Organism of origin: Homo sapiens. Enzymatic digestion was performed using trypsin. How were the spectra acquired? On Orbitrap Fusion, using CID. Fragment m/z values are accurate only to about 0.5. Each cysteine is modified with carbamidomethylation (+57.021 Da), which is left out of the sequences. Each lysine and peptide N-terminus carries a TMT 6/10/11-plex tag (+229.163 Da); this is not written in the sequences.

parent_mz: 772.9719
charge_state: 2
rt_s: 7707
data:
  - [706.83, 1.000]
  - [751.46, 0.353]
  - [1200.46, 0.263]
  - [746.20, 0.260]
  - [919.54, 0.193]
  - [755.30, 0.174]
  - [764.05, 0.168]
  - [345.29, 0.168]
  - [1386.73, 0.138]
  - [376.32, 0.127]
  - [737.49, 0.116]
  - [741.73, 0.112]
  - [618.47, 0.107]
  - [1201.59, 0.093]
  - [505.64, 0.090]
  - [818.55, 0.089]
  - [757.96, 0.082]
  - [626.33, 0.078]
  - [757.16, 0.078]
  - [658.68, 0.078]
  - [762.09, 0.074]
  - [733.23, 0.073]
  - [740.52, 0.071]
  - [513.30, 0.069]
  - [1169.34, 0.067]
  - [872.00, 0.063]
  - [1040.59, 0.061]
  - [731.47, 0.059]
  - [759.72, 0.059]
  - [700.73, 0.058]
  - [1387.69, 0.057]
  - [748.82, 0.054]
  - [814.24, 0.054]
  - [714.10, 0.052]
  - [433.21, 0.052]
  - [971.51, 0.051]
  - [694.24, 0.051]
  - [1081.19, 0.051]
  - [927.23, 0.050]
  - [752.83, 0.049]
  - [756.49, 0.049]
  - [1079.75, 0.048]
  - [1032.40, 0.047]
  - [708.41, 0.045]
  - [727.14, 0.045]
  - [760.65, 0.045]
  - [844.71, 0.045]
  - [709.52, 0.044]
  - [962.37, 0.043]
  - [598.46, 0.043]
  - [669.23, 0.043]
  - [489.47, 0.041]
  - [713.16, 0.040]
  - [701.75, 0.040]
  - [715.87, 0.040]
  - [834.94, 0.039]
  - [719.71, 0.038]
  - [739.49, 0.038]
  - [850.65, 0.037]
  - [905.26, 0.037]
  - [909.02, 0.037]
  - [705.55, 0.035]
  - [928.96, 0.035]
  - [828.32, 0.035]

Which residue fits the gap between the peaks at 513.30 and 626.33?
That is a gap of 113.03, so it matches leucine or isoleucine (L/I) (residue mass 113.08).

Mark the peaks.
376.32 y1 +K; 618.47 y3 +LE; 731.47 y4 +I; 818.55 y5 +S; 919.54 y6 +T; 1200.46 y9 +PAI; 345.29 b1 +D; 513.30 b3 +PA; 626.33 b4 +I; 1040.59 b8; 598.46 a4; 764.05 precursor-H2O 2+; 1201.59 y9 isotope

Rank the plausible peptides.
DPAITSILEK
Assignment confidence: 99%

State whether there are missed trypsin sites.
None.

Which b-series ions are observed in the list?
b1, b3, b4 and b8.

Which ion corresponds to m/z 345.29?
At m/z 345.29: b1, corresponding to the first residue (D), charge 1+.

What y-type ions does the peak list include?
y1, y3, y4, y5, y6 and y9.